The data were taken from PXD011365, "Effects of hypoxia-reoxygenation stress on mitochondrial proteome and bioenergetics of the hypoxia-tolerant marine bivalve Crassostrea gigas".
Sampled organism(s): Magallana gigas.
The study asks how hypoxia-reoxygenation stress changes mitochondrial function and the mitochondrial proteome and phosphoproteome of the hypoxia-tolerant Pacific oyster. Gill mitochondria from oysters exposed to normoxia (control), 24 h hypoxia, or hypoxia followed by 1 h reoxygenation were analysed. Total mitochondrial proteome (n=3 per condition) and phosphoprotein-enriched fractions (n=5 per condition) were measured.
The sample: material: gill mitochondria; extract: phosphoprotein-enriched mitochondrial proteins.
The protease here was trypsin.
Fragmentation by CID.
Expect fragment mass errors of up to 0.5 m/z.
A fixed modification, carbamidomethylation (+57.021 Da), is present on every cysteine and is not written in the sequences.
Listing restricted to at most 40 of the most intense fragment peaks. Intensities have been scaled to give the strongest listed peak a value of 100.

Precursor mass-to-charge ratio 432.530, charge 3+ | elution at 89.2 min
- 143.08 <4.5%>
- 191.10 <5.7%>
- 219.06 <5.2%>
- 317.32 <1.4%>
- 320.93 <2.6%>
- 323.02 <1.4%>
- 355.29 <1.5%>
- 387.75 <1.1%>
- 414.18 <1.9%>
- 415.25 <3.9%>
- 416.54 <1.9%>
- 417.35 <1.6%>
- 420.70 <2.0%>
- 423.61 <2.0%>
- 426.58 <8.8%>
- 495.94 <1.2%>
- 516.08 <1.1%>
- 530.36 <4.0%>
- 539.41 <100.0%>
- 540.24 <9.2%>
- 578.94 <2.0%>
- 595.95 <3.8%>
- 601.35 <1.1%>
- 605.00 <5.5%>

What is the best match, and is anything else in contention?
SMSELFDMAHK, probability 99%

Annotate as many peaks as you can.
a2 = 191.10 | b2 = 219.06 | prec-18(3+) = 426.58 | y9(2+) = 539.41 | y10-18(2+) = 595.95 | y5 = 601.35 | y10(2+) = 605.00

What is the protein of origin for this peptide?
Threonine synthase-like 1 (A0A8W8M4K9), residues 684 to 694 (other genes whose proteins hold it: 2).

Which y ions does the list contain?
y5, y9 and y10.